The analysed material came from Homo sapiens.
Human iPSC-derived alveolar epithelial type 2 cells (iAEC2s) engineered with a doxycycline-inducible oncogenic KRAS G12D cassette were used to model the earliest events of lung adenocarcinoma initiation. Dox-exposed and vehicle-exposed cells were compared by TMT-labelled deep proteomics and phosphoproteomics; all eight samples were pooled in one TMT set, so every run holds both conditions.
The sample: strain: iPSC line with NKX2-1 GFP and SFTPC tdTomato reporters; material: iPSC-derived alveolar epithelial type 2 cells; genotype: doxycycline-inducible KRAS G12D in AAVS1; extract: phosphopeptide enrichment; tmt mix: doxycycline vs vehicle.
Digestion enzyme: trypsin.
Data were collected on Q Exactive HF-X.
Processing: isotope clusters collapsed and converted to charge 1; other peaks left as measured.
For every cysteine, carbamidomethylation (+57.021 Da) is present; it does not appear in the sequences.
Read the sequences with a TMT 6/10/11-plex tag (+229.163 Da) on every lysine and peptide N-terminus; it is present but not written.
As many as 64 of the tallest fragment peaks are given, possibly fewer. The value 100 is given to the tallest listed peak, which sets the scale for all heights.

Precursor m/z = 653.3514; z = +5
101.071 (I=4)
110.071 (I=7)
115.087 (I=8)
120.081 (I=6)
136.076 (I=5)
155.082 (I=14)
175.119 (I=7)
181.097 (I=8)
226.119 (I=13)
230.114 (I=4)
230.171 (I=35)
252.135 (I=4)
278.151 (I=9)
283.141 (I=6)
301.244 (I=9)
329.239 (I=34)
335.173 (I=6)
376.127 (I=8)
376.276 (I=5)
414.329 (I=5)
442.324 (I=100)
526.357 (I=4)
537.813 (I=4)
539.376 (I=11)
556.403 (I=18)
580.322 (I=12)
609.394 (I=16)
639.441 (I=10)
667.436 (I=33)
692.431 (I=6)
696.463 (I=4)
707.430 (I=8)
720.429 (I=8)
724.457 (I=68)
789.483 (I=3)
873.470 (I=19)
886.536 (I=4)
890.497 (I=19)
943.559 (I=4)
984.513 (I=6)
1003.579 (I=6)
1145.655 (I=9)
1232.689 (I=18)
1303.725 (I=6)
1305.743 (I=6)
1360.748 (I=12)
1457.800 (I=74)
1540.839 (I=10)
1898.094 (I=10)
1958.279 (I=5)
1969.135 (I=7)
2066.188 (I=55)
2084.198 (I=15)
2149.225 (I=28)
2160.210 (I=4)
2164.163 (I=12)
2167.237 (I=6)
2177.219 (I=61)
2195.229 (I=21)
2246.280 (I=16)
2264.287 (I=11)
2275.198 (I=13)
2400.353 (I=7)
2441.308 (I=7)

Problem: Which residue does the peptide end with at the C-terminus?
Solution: R (arginine).

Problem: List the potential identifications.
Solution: {"VLPQGPPT[Phospho]PAKT[Phospho]PGASAALPGRPGGPPR": "very high"}

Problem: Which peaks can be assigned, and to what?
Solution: 175.119 [y1+ +R]; 580.322 [y6+]; 890.497 [y9+ +PGR]; 1003.579 [y10+ +L]; 537.813 [y11++ +A]; 1145.655 [y12+ +A]; 1232.689 [y13+ +S]; 1303.725 [y14+ +A]; 1360.748 [y15+ +G]; 1457.800 [y16+ +P]; 2164.163 [y20+]; 329.239 [b1+ +V]; 442.324 [b2+ +L]; 539.376 [b3+ +P]; 667.436 [b4+ +Q]; 724.457 [b5+ +G]; 873.470 [y9-NH3+]; 1540.839 [y17-H3PO4+]; 1898.094 [y18-H3PO4+]; 1969.135 [y19-H3PO4+]; 2066.188 [y20-H3PO4+]; 2441.308 [y23-H3PO4+]; 707.430 [b5-NH3+]; 301.244 [a1+]; 414.329 [a2+]; 639.441 [a4+]; 696.463 [a5+]; 155.082 [internal GP]; 226.119 [internal PQ]; 230.114 [internal ASA]; 252.135 [internal GPP]; 283.141 [internal PQG]; 376.127 [internal PPT[Phospho]]; 526.357 [internal PAK]; 101.071 [imm. Q]; 230.171 [intact tag]

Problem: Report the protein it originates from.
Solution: Codanin-1 (CDAN1, Q8IWY9), residues 64 to 91.

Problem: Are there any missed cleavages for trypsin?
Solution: The peptide has 1, after K11.

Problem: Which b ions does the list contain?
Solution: b1, b2, b3, b4 and b5.

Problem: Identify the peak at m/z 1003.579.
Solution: The ion at m/z 1003.579 is y10+, corresponding to the last 10 residues (LPGRPGGPPR), charge 1+.